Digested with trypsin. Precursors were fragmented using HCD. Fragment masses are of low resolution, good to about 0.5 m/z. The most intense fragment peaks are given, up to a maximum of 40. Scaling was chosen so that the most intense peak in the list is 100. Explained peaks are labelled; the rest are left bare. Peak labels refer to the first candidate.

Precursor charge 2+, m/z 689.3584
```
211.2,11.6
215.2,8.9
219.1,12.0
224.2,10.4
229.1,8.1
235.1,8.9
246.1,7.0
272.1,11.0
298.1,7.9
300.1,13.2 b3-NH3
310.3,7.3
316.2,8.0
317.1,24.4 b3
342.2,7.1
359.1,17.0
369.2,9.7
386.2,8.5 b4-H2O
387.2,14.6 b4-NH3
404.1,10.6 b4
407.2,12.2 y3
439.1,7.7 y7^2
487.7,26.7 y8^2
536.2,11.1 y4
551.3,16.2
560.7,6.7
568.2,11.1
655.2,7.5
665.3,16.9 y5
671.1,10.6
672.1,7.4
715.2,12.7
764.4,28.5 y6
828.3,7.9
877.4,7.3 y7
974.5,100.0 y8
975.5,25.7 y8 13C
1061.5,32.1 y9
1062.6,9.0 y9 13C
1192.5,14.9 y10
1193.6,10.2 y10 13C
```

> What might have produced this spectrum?
ANMSPIVEEFLK
Certainty: almost certain, 99%